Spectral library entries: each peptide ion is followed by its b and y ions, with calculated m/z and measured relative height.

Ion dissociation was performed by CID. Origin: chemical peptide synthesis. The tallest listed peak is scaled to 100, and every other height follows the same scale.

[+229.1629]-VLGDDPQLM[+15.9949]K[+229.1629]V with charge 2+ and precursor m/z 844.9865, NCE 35
329.239 = 8 (b1)
442.323 = 7 (b2)
475.344 = 3 (y2)
499.344 = 2 (b3)
614.371 = 35 (b4)
622.380 = 3 (y3)
680.871 = 1 (y10²⁺)
729.398 = 100 (b5)
735.464 = 2 (y4)
786.447 = 12 (b10²⁺)
826.451 = 2 (b6)
954.509 = 2 (b7)
960.575 = 65 (y6)
1067.593 = 3 (b8)
1075.602 = 22 (y7)
1190.629 = 2 (y8)
1214.629 = 1 (b9)
1247.650 = 6 (y9)
1360.734 = 6 (y10)

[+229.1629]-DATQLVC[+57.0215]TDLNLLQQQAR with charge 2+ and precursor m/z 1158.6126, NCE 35
345.197 = 12 (b1)
374.215 = 2 (y3)
416.234 = 11 (b2)
502.273 = 8 (y4)
517.282 = 14 (b3)
599.831 = 1 (y10²⁺)
630.332 = 14 (y5)
645.341 = 52 (b4)
743.416 = 21 (y6)
758.425 = 63 (b5)
856.500 = 17 (y7)
857.493 = 63 (b6)
970.543 = 21 (y8)
1017.524 = 18 (b7)
1083.627 = 100 (y9)
1118.571 = 10 (b8)
1198.654 = 20 (y10)
1233.598 = 70 (b9)
1299.702 = 25 (y11)
1346.682 = 11 (b10)
1459.732 = 92 (y12)
1460.725 = 57 (b11)
1558.801 = 56 (y13)
1573.809 = 17 (b12)
1671.885 = 28 (y14)
1686.893 = 20 (b13)
1799.943 = 9 (y15)
1814.952 = 9 (b14)
1900.991 = 11 (y16)
1943.010 = 3 (b15)
1972.028 = 16 (y17)

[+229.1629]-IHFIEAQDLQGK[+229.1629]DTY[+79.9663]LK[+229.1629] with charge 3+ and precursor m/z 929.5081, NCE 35
314.194 = 2 (b3²⁺)
343.254 = 36 (b1)
376.276 = 35 (y1)
435.258 = 2 (b5²⁺)
470.776 = 5 (b6²⁺)
474.736 = 5 (y5²⁺)
480.313 = 23 (b2)
489.360 = 12 (y2)
592.319 = 8 (b8²⁺)
627.382 = 25 (b3)
648.861 = 7 (b9²⁺)
653.365 = 10 (y6²⁺)
681.875 = 27 (y7²⁺)
712.890 = 10 (b10²⁺)
732.389 = 11 (y3)
740.466 = 25 (b4)
741.401 = 15 (b11²⁺)
745.905 = 7 (y8²⁺)
802.447 = 94 (y9²⁺)
833.437 = 59 (y4)
859.960 = 17 (y10²⁺)
869.508 = 40 (b5)
920.030 = 55 (b12²⁺)
940.545 = 11 (b6)
948.464 = 14 (y5)
959.508 = 26 (y12²⁺)
977.544 = 100 (b13²⁺)
1024.029 = 11 (y13²⁺)
1028.067 = 10 (b14²⁺)
1068.604 = 20 (b7)
1080.571 = 38 (y14²⁺)
1149.582 = 9 (b15²⁺)
1154.106 = 41 (y15²⁺)
1183.631 = 82 (b8)
1206.124 = 12 (b16²⁺)
1222.635 = 73 (y16²⁺)
1296.715 = 7 (b9)
1305.722 = 14 (y6)
1362.743 = 6 (y7)
1424.774 = 11 (b10)
1481.795 = 5 (b11)
1603.886 = 4 (y9)

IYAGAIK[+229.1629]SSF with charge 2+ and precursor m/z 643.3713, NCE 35
253.118 = 2 (y2)
277.155 = 11 (b2)
340.150 = 5 (y3)
348.192 = 6 (b3)
405.213 = 2 (b4)
405.750 = 3 (y5²⁺)
441.268 = 3 (y6²⁺)
469.779 = 5 (y7²⁺)
473.800 = 26 (b7²⁺)
476.250 = 18 (b5)
505.298 = 61 (y8²⁺)
517.316 = 19 (b8²⁺)
560.832 = 100 (b9²⁺)
586.829 = 7 (y9²⁺)
589.334 = 41 (b6)
697.408 = 48 (y4)
810.492 = 26 (y5)
881.529 = 6 (y6)
938.551 = 19 (y7)
946.592 = 17 (b7)
1009.588 = 18 (y8)
1033.624 = 4 (b8)

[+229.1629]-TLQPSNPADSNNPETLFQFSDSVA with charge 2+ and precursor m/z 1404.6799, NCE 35
444.302 = 13 (b2)
478.214 = 7 (y5)
572.361 = 85 (b3)
625.283 = 10 (y6)
753.341 = 13 (y7)
756.445 = 13 (b5)
870.488 = 68 (b6)
900.410 = 21 (y8)
967.541 = 2 (b7)
1013.494 = 2 (y9)
1038.578 = 19 (b8)
1114.542 = 6 (y10)
1153.605 = 34 (b9)
1240.637 = 9 (b10)
1243.584 = 1 (y11)
1340.637 = 65 (y12)
1354.680 = 27 (b11)
1454.680 = 7 (y13)
1468.723 = 100 (b12)
1568.723 = 4 (y14)
1655.755 = 4 (y15)
1694.818 = 15 (b14)
1770.782 = 6 (y16)
1795.866 = 12 (b15)
1908.950 = 55 (b16)
1938.872 = 16 (y18)

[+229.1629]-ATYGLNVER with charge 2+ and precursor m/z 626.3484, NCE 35
175.119 = 2 (y1)
301.207 = 25 (b1)
304.162 = 3 (y2)
315.682 = 1 (y5²⁺)
344.193 = 1 (y6²⁺)
402.255 = 21 (b2)
403.230 = 7 (y3)
517.273 = 7 (y4)
565.318 = 29 (b3)
622.340 = 2 (b4)
630.357 = 1 (y5)
687.378 = 29 (y6)
735.424 = 37 (b5)
849.467 = 65 (b6)
850.442 = 57 (y7)
948.535 = 38 (b7)
951.489 = 52 (y8)
1077.578 = 100 (b8)

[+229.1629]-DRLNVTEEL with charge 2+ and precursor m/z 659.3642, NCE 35
345.197 = 9 (b1)
364.716 = 6 (b4²⁺)
414.250 = 4 (b5²⁺)
464.774 = 6 (b6²⁺)
491.235 = 2 (y4)
501.298 = 4 (b2)
529.296 = 34 (b7²⁺)
593.817 = 100 (b8²⁺)
614.382 = 2 (b3)
728.425 = 3 (b4)
827.494 = 5 (b5)
928.541 = 4 (b6)
973.531 = 9 (y8)
1057.584 = 6 (b7)
1186.627 = 2 (b8)

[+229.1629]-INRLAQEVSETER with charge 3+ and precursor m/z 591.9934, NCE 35
175.119 = 12 (y1)
304.162 = 3 (y2)
307.203 = 12 (b3²⁺)
343.254 = 8 (b1)
360.680 = 3 (y6²⁺)
363.745 = 3 (b4²⁺)
399.263 = 9 (b5²⁺)
405.209 = 37 (y3)
457.297 = 5 (b2)
463.293 = 17 (b6²⁺)
489.230 = 3 (y8²⁺)
524.749 = 1 (y9²⁺)
527.814 = 71 (b7²⁺)
534.252 = 9 (y4)
577.348 = 93 (b8²⁺)
581.291 = 1 (y10²⁺)
613.398 = 1 (b3)
621.284 = 66 (y5)
659.341 = 3 (y11²⁺)
685.385 = 96 (b10²⁺)
716.363 = 17 (y12²⁺)
720.352 = 37 (y6)
735.909 = 45 (b11²⁺)
797.519 = 4 (b5)
800.431 = 100 (b12²⁺)
849.395 = 13 (y7)
925.578 = 1 (b6)
977.453 = 9 (y8)
1048.491 = 7 (y9)
1054.621 = 3 (b7)
1153.689 = 3 (b8)
1161.575 = 5 (y10)

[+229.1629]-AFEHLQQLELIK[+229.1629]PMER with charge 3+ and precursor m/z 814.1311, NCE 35
301.207 = 13 (b1)
357.692 = 26 (b4²⁺)
414.234 = 12 (b5²⁺)
435.202 = 2 (y3)
445.260 = 8 (y5²⁺)
448.276 = 18 (b2)
478.264 = 29 (b6²⁺)
501.802 = 2 (y6²⁺)
532.255 = 66 (y4)
542.293 = 47 (b7²⁺)
558.344 = 33 (y7²⁺)
577.318 = 31 (b3)
598.835 = 22 (b8²⁺)
622.865 = 7 (y8²⁺)
663.356 = 39 (b9²⁺)
679.407 = 7 (y9²⁺)
714.377 = 61 (b4)
719.898 = 36 (b10²⁺)
743.437 = 20 (y10²⁺)
776.440 = 7 (b11²⁺)
827.461 = 19 (b5)
864.008 = 18 (y12²⁺)
889.513 = 43 (y5)
932.537 = 25 (y13²⁺)
955.520 = 100 (b6)
997.059 = 14 (y14²⁺)
1002.597 = 18 (y6)
1003.596 = 17 (b13²⁺)
1069.116 = 11 (b14²⁺)
1070.593 = 39 (y15²⁺)
1083.578 = 7 (b7)
1115.681 = 15 (y7)
1133.637 = 36 (b15²⁺)
1196.662 = 8 (b8)
1244.723 = 17 (y8)
1325.705 = 15 (b9)
1357.807 = 7 (y9)
1438.789 = 4 (b10)
1485.866 = 6 (y10)
1551.873 = 8 (b11)
1613.925 = 3 (y11)

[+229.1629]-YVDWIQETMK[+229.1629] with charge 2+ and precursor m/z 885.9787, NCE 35
376.276 = 13 (y1)
393.234 = 16 (b1)
492.302 = 13 (b2)
507.316 = 8 (y2)
607.329 = 100 (b3)
608.364 = 37 (y3)
737.406 = 12 (y4)
793.408 = 23 (b4)
865.465 = 26 (y5)
906.492 = 18 (b5)
978.549 = 17 (y6)
1034.551 = 10 (b6)
1163.593 = 17 (b7)
1164.628 = 87 (y7)
1264.641 = 6 (b8)
1279.655 = 20 (y8)
1378.724 = 16 (y9)
1395.682 = 4 (b9)

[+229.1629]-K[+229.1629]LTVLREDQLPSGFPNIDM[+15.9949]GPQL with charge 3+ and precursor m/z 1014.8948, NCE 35
357.213 = 4 (y3)
414.235 = 4 (y4)
561.270 = 4 (y5)
585.410 = 4 (b6²⁺)
587.428 = 4 (b1)
649.932 = 2 (b7²⁺)
676.297 = 5 (y6)
700.512 = 1 (b2)
707.445 = 35 (b8²⁺)
771.474 = 30 (b9²⁺)
789.381 = 2 (y7)
828.016 = 100 (b10²⁺)
876.543 = 5 (b11²⁺)
900.628 = 1 (b4)
920.059 = 16 (b12²⁺)
948.570 = 24 (b13²⁺)
1000.477 = 14 (y9)
1022.104 = 48 (b14²⁺)
1070.630 = 2 (b15²⁺)
1072.028 = 2 (y19²⁺)
1127.652 = 8 (b16²⁺)
1147.545 = 2 (y10)
1172.086 = 4 (y21²⁺)
1204.567 = 2 (y11)
1241.707 = 14 (b18²⁺)
1388.651 = 12 (y13)
1392.262 = 5 (b21²⁺)
1413.883 = 2 (b8)

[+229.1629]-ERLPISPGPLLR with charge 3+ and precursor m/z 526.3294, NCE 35
175.119 = 13 (y1)
249.674 = 1 (y4²⁺)
258.161 = 17 (b2²⁺)
288.203 = 3 (y2)
314.703 = 3 (b3²⁺)
326.711 = 13 (y6²⁺)
359.213 = 4 (b1)
363.229 = 4 (b4²⁺)
370.227 = 4 (y7²⁺)
401.287 = 2 (y3)
419.771 = 6 (b5²⁺)
463.287 = 17 (b6²⁺)
475.295 = 1 (y9²⁺)
498.340 = 18 (y4)
511.813 = 12 (b7²⁺)
515.314 = 6 (b2)
531.837 = 1 (y10²⁺)
540.324 = 27 (b8²⁺)
555.361 = 14 (y5)
588.851 = 12 (b9²⁺)
609.888 = 9 (y11²⁺)
628.398 = 1 (b3)
645.393 = 100 (b10²⁺)
652.414 = 41 (y6)
701.935 = 62 (b11²⁺)
725.451 = 2 (b4)
739.446 = 30 (y7)
838.535 = 3 (b5)
852.530 = 4 (y8)
925.567 = 6 (b6)
949.583 = 8 (y9)
1062.667 = 3 (y10)
1079.641 = 1 (b8)

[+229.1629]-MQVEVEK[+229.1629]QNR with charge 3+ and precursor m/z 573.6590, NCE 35
175.119 = 9 (y1)
289.162 = 3 (y2)
361.211 = 14 (b1)
387.743 = 64 (y4²⁺)
417.220 = 6 (y3)
452.264 = 7 (y5²⁺)
489.269 = 28 (b2)
501.798 = 100 (y6²⁺)
566.320 = 13 (y7²⁺)
588.338 = 20 (b3)
615.854 = 23 (y8²⁺)
651.878 = 51 (b7²⁺)
679.883 = 23 (y9²⁺)
715.908 = 26 (b8²⁺)
717.380 = 64 (b4)
772.929 = 59 (b9²⁺)
774.478 = 28 (y4)
816.449 = 16 (b5)
903.521 = 3 (y5)
945.491 = 22 (b6)
1002.589 = 4 (y6)
1131.632 = 3 (y7)

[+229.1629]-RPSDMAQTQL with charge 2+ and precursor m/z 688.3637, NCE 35
260.160 = 2 (y2)
361.208 = 3 (y3)
386.271 = 11 (b1)
408.715 = 2 (b5²⁺)
444.234 = 3 (b6²⁺)
489.267 = 1 (y4)
508.263 = 15 (b7²⁺)
558.787 = 16 (b8²⁺)
560.304 = 4 (y5)
570.356 = 2 (b3)
622.816 = 100 (b9²⁺)
816.424 = 5 (b5)
887.461 = 8 (b6)
990.456 = 6 (y9)
1015.519 = 17 (b7)
1116.567 = 7 (b8)